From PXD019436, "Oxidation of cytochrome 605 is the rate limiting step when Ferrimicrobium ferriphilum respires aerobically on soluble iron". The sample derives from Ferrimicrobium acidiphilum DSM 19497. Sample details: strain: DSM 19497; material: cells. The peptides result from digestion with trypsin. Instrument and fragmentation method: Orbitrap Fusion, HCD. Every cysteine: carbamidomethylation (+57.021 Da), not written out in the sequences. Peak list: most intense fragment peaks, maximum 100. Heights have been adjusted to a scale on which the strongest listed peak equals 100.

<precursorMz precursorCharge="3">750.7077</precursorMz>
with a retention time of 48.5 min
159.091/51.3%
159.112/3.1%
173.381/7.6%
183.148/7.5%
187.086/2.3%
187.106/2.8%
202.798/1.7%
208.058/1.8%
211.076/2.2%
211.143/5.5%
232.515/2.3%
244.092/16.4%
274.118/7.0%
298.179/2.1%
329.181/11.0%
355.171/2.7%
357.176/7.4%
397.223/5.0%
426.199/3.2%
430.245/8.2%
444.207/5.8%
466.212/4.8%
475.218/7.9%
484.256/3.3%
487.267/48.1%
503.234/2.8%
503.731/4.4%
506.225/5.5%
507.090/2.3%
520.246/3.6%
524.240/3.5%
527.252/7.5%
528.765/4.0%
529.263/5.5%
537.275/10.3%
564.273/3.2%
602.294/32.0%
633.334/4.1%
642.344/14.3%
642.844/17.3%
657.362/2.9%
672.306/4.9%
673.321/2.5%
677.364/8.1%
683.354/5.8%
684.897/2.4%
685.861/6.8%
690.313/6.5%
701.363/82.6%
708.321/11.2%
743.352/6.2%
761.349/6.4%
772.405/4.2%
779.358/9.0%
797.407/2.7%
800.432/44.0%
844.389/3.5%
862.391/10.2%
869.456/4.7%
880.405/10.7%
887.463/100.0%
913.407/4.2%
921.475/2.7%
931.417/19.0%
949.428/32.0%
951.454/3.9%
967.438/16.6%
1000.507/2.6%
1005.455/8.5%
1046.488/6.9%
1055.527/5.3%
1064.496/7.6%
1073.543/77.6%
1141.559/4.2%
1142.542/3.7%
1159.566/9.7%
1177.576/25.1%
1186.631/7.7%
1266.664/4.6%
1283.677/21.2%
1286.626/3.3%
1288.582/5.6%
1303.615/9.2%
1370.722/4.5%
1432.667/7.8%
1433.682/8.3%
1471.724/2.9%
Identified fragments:
- y3, 430.245
- y4, 487.267
- y5, 602.294
- y6, 701.363
- y7, 800.432
- y8, 887.463
- y9, 1073.543
- y9(2+), 537.275
- y10, 1186.631
- y11, 1283.677
- y11(2+), 642.344
- y12, 1370.722
- y12(2+), 685.861
- b3, 244.092
- b4, 357.176
- b5, 444.207
- b7, 708.321
- b8, 779.358
- b9, 880.405
- b10, 967.438
- b11, 1064.496
- b12, 1177.576
- y6-18, 683.354
- y8-18, 869.456
- y9-18, 1055.527
- y9-17(2+), 528.765
- y11-17, 1266.664
- y11-18(2+), 633.334
- b5-18, 426.199
- b6-18, 527.252
- b7-18, 690.313
- b8-18, 761.349
- b9-18, 862.391
- b10-18, 949.428
- b11-18, 1046.488
- b12-18, 1159.566
- b14-18, 1432.667
- a4, 329.181
- int(SV-28), 159.112
- int(PI-28), 183.148
- int(SV), 187.106
- int(PI), 211.143
- int(WS), 274.118
- int(SPI), 298.179
- int(PIW), 397.223
- int(SPIW), 484.256
- W immonium, 159.091
- y11(2+) 13C, 642.844
- b14-18 13C, 1433.682
ID: AGDLSTYATSPIWSVVDGPWK
Match confidence: 99%
Could also be: none close
Modifications: none
From protein: Periplasmic oligopeptide-binding protein (oppA, A0A0D8FXN5)
Position in protein: 248-268
Species: Ferrimicrobium acidiphilum
Observed mass: 2249.101 Da
Cleavage: one end was not made by the enzyme